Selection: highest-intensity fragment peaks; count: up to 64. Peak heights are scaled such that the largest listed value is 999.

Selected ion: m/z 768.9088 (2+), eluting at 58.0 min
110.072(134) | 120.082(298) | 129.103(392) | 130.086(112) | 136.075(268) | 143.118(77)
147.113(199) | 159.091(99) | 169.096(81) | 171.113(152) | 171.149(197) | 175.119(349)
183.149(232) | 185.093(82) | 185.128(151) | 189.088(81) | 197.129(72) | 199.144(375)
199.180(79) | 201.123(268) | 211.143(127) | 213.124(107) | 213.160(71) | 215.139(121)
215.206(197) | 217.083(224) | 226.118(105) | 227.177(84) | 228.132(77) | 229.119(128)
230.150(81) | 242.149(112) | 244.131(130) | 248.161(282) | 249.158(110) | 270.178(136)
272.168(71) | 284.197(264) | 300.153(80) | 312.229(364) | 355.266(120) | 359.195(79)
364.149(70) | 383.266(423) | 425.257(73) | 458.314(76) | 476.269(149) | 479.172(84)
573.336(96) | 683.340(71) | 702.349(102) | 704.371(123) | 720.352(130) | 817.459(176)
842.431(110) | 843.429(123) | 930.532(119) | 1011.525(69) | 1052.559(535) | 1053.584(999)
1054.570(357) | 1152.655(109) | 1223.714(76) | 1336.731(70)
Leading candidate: TDFDKLILDVETK (99%)
Mods: none; Calculated mass: 1535.8083 Da; Precursor error: -3.4 ppm; Share of listed intensity explained: 26%; Source protein: DNA-directed RNA polymerase subunit alpha (rpoA, P9WGZ1); Protein positions: 187-199
Ions assigned:
110.072(134) = none | 120.082(298) = imm. F | 129.103(392) = y1-H2O | 130.086(112) = y1-NH3 | 136.075(268) = none | 143.118(77) = none
147.113(199) = y1 | 159.091(99) = none | 169.096(81) = none | 171.113(152) = none | 171.149(197) = none | 175.119(349) = none
183.149(232) = none | 185.093(82) = none | 185.128(151) = none | 189.088(81) = a2 | 197.129(72) = none | 199.144(375) = none
199.180(79) = none | 201.123(268) = none | 211.143(127) = none | 213.124(107) = none | 213.160(71) = none | 215.139(121) = none
215.206(197) = none | 217.083(224) = b2 | 226.118(105) = none | 227.177(84) = none | 228.132(77) = none | 229.119(128) = none
230.150(81) = y2-H2O | 242.149(112) = none | 244.131(130) = none | 248.161(282) = y2 | 249.158(110) = none | 270.178(136) = none
272.168(71) = none | 284.197(264) = none | 300.153(80) = none | 312.229(364) = none | 355.266(120) = internal-KLI | 359.195(79) = y3-H2O
364.149(70) = b3 | 383.266(423) = none | 425.257(73) = none | 458.314(76) = none | 476.269(149) = y4 | 479.172(84) = b4
573.336(96) = none | 683.340(71) = none | 702.349(102) = b6-H2O | 704.371(123) = y6 | 720.352(130) = b6 | 817.459(176) = y7
842.431(110) = none | 843.429(123) = none | 930.532(119) = y8 | 1011.525(69) = none | 1052.559(535) = none | 1053.584(999) = none
1054.570(357) = none | 1152.655(109) = none | 1223.714(76) = none | 1336.731(70) = none

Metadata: Biological source: Mycobacterium tuberculosis. Sample details: material: cells; medium: Middlebrook 7H9 with OADC; extract: whole-cell lysate, in-gel trypsin digest. Proteins were cut into peptides with trypsin. Spectra were acquired on Q Exactive.